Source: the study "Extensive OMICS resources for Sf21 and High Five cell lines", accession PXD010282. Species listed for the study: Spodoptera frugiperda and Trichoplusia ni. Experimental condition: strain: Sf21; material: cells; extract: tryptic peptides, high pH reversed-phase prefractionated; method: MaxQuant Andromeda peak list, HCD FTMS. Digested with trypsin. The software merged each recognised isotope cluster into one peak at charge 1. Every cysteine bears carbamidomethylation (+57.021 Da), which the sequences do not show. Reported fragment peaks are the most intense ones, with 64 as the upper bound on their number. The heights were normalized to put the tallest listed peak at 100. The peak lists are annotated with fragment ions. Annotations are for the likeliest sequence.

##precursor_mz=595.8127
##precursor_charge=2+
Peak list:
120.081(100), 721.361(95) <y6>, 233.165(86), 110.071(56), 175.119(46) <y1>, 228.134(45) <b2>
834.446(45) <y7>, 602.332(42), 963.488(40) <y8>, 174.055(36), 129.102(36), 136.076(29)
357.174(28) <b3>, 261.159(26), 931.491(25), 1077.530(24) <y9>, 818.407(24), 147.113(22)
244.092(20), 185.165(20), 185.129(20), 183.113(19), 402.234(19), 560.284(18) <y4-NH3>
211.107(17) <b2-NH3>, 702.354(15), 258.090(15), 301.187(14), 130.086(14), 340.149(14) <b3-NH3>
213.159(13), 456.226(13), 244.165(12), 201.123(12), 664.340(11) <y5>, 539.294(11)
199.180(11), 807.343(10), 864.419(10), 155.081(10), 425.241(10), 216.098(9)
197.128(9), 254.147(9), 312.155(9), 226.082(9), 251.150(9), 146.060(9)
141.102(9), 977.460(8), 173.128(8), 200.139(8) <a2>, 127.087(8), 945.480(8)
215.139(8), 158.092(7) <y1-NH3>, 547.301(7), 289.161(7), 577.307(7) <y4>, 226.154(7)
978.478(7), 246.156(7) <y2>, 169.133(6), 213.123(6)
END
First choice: INELGSW[+31.9898]LAR
Chance of being right: 85%
Close rivals: something else [15%]
Precursor mass error: +1.4 ppm
Intensity explained: 31%
Backbone bonds with an ion: 8 of 9
From protein: ATP synthase subunit f, mitochondrial (LOC118281783, A0A2H1X381)
Protein positions: 36-45
Species: Spodoptera frugiperda
Observed mass: 1189.611 Da
Order not shown by the fragments: W7-L8